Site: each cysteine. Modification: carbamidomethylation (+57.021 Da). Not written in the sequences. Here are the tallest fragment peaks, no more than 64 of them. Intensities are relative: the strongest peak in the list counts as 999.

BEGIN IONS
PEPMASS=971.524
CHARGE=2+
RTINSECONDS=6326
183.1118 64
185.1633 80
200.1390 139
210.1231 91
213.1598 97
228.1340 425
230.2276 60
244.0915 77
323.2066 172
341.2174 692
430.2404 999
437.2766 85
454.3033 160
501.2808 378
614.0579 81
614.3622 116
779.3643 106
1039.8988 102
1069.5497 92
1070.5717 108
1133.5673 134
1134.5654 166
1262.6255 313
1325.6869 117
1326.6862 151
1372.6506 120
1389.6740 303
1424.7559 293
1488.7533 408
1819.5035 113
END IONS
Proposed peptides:
1. QVLIVQQSDGM[+15.9949]ILAPASR, 90%
Modified residues: oxidation on M11
Matched intensity: 82%
Bonds covered: 8 of 17
From protein: FHA domain-containing protein (B9G79_15965, A0A1Z3NBY4)
Residues: 273-290
Taxon: Bdellovibrio bacteriovorus
Observed mass: 1941.033 Da
Order not fixed by the main ion series: Q1-V2, S8-I12, P15-R18
Fragment annotation: 185.1633 -> VL-CO internal, 200.1390 -> a2, 210.1231 -> b2-H2O, 213.1598 -> VL internal, 228.1340 -> b2, 323.2066 -> b3-H2O, 341.2174 -> b3, 430.2404 -> y4, 437.2766 -> b4-NH3, 454.3033 -> b4, 501.2808 -> y5, 614.3622 -> y6, 1133.5673 -> y11, 1134.5654 -> y11+i, 1325.6869 -> y13-CH4SO, 1326.6862 -> y13-CH4SO+i, 1372.6506 -> y13-NH3, 1389.6740 -> y13, 1424.7559 -> b13-NH3, 1488.7533 -> y14

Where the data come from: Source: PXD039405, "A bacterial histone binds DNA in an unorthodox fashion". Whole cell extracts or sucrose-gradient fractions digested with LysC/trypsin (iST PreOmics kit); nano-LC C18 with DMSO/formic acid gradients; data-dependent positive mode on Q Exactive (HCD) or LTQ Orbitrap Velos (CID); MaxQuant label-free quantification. The digesting enzyme was trypsin. For these spectra the fragmentation method was HCD.